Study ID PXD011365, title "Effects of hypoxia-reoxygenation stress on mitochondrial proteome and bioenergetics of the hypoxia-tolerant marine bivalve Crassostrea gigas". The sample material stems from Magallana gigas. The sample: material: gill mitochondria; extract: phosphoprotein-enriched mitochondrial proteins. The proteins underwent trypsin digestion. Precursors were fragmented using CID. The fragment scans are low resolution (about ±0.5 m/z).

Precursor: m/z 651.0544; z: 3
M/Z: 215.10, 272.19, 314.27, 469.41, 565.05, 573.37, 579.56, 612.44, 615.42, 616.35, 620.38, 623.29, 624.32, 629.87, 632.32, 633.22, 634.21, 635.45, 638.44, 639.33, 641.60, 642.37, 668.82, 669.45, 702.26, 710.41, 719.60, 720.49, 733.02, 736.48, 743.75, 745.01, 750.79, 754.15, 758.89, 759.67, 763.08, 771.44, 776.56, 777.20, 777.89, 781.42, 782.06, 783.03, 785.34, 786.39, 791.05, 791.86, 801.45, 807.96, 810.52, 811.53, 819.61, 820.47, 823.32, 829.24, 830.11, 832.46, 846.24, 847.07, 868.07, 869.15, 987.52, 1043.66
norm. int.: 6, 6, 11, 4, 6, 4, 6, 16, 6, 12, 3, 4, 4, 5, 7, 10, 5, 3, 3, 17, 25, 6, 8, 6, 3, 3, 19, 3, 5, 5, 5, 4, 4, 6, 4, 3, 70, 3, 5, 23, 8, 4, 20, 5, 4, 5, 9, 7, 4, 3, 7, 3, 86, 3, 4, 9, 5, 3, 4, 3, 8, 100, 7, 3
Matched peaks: {"215.10": "b2", "314.27": "b3", "612.44": "y11++", "615.42": "b6", "668.82": "y12++", "719.60": "y13++", "763.08": "y14++", "819.61": "y15++", "869.15": "y16++"}
Proposed sequence: TLVISTIPGEIIKPNDIK
Estimated confidence: 0.90
Calculated monoisotopic mass: 1950.1401 Da
Bond coverage: 6 of 17
Neutral mass: 1950.141 Da
Residues the ladder does not order: T1-L2, P8-K18